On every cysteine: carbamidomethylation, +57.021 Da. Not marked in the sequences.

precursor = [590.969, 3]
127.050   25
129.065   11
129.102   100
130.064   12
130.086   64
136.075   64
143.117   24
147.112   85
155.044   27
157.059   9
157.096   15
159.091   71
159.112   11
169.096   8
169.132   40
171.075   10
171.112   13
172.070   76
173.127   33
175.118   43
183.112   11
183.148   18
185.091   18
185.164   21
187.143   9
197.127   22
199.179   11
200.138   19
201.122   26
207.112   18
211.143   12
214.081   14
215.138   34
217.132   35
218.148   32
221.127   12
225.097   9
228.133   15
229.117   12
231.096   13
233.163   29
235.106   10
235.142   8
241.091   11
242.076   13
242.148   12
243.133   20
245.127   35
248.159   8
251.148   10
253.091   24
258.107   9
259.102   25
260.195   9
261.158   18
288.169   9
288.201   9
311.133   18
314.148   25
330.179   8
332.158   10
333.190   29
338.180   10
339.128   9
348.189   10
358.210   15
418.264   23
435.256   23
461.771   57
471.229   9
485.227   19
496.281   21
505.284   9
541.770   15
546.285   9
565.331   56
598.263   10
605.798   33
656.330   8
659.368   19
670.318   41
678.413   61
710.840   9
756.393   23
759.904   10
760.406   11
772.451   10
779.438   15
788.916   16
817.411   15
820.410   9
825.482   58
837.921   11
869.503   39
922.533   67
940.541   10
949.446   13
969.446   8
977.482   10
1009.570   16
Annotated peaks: 147.112 y1, 333.190 y2, 759.904 y12++, 817.411 y13++, 253.091 b2, 127.050 b2++, 969.446 b8, 485.227 b8++, 541.770 b9++, 605.798 b10++, 670.318 b11++, 129.102 y1-H2O, 130.086 y1-NH3, 710.840 b12-H2O++, 225.097 a2, 338.180 a3, 159.091 immonium W, 760.406 y12++ M+1
Interpretation: HDLGRENFIQEVWK (very strong)
Mods: none; Monoisotopic mass: 1769.8849 Da; Explained intensity: 26%; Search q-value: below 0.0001; Organism: Sparus aurata; Measured neutral mass: 1769.885 Da; Stretches of unproven order: L3-F8
Looks chimeric with: GNSPFIFSLAK (2+, m/z 590.82): 172.070 b2, 218.148 y2, 259.102 b3, 418.264 y4, 565.331 y5, 678.413 y6, 825.482 y7, 922.533 y8, 1009.570 y9

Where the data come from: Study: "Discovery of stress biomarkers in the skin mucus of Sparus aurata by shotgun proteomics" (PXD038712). The analysed material came from Sparus aurata. Conditions of this sample: material: skin mucus; treatment: hypoxia. Protein digestion was performed with trypsin. Run on Q Exactive.